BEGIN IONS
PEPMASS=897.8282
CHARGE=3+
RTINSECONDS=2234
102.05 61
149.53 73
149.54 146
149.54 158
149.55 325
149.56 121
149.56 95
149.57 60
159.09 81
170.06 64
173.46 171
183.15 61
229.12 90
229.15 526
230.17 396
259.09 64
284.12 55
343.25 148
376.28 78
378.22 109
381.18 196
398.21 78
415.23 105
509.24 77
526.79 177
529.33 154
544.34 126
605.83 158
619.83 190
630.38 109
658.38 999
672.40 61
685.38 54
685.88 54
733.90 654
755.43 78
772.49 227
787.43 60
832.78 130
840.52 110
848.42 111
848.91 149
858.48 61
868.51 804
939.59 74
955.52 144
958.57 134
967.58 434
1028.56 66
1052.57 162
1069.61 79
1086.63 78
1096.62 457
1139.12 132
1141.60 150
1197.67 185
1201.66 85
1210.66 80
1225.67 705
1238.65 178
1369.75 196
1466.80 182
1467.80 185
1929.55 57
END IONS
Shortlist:
#1 [TMT6plex]-LWEPLVEEPPADQWK[TMT6plex]WPI - very strong, 99%
Share of listed intensity explained: 72%
Backbone bonds with an ion: 15 of 17
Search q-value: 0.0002
Organism: Homo sapiens
Order taken from the database: P10-A11, P17-I18
What each peak is: y2 = 229.15, y3 = 415.23, y4 = 772.49, y5 = 958.57, y6 = 1086.63, y7 = 1201.66, y9 = 1369.75, y9++ = 685.38, y10 = 1466.80, y10++ = 733.90, b1 = 343.25, b2 = 529.33, b3 = 658.38, b4 = 755.43, b5 = 868.51, b6 = 967.58, b7 = 1096.62, b8 = 1225.67, b15++ = 1139.12, a3 = 630.38, a5 = 840.52, a6 = 939.59, a8 = 1197.67, VE internal = 229.12, EE internal = 259.09, PAD internal = 284.12, PPAD internal = 381.18, PPADQ internal = 509.24, WK[TMT6plex] internal = 544.34, QWK[TMT6plex] internal = 672.40, DQWK[TMT6plex] internal = 787.43, QWK[TMT6plex]W internal = 858.48, PADQWK[TMT6plex] internal = 955.52, immonium E = 102.05, immonium W = 159.09, cleaved tag = 230.17, y9++ isotope = 685.88, y10 isotope = 1467.80

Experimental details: The analysed material came from Homo sapiens. Recorded for this sample: material: sperm from semen; clinical group: normal. Proteolysis: trypsin. Spectra were recorded on Orbitrap Fusion using HCD fragmentation.